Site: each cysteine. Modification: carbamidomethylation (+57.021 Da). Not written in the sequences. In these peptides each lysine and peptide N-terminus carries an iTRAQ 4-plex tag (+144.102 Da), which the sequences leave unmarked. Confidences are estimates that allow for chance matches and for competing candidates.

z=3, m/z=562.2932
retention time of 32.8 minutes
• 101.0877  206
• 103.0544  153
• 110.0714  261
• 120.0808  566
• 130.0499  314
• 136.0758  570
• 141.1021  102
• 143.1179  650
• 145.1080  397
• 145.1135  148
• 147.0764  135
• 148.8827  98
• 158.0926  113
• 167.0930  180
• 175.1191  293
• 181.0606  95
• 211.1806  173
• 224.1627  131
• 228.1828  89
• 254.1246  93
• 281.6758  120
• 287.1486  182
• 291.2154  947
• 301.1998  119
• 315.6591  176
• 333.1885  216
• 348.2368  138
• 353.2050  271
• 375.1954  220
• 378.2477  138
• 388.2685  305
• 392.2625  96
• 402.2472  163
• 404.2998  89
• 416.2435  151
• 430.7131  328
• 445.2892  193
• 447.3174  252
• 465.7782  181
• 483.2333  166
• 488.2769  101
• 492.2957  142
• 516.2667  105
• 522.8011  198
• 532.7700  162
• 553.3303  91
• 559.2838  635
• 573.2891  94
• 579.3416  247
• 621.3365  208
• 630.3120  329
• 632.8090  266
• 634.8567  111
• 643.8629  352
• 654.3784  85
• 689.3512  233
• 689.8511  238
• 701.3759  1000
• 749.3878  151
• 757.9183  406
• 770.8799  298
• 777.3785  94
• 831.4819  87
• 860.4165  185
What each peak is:
* 291.2154 = y1
* 136.0758 = imm Y
* 145.1080 = cleaved tag
* 632.8090 = y10^2
* 447.3174 = y2
* 689.8511 = y11^2 iso1
* 689.3512 = y11^2
* 621.3365 = b4
* 483.2333 = y7^2
* 532.7700 = y8^2
* 492.2957 = b3
* 224.1627 = y2^2
* 281.6758 = y3^2
Peptide: YLAEVACGDDRK
Assignment confidence: 99%
Formula: C66[13C]6H117N19[15N]2O23S; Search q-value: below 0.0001; Protein: 14-3-3 protein theta (YWHAQ, P27348); Protein positions: 128-139; Protein's organism: Homo sapiens; Neutral mass: 1683.858 Da; Stretches of unproven order: A6-D9

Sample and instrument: The biological material was derived from Homo sapiens. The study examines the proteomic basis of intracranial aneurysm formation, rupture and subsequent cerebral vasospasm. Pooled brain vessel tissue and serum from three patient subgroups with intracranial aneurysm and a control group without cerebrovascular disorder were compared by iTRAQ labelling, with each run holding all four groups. Pooled tissue disrupted in liquid nitrogen, lysed in 0.5% SDS/100 mM TEAB, BCA assay; serum pooled and depleted with MARS-14 column; iTRAQ labelling; LC-MS/MS on LTQ Orbitrap. Sample conditions: material: brain vessel tissue; groups in itraq mix: control and three intracranial aneurysm subgroups (pooled). The enzyme used for digestion was trypsin. Fragment spectra were generated by HCD and measured on LTQ Orbitrap.